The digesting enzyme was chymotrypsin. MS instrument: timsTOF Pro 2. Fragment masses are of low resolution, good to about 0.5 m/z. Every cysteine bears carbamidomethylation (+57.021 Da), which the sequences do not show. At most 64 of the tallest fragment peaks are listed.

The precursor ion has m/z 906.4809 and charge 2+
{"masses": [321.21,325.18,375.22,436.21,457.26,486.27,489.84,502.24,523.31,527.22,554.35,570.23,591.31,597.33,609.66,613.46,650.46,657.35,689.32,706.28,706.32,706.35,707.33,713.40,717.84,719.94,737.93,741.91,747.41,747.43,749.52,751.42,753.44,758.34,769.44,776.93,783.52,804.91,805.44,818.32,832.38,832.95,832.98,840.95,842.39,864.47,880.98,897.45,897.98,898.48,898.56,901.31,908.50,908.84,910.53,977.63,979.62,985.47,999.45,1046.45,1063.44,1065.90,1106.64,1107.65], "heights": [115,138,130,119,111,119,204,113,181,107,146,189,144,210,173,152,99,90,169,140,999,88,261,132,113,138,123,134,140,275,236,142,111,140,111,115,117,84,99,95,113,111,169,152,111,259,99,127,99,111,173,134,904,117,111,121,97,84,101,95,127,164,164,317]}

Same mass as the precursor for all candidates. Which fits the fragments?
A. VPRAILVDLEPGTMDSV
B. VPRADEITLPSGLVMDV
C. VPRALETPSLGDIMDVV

A, peptide VPRAILVDLEPGTMDSV. Count of matched b and y ions: 10 for A, 1 for B and 1 for C.

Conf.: secure, 99%
Assignments:
- a3, 325.18
- b6, 650.46
- y7, 706.32
- b7, 749.52
- b8, 864.47
- precursor-H2O²⁺, 897.45
- b9, 977.63
- y10, 1063.44
- b10, 1106.64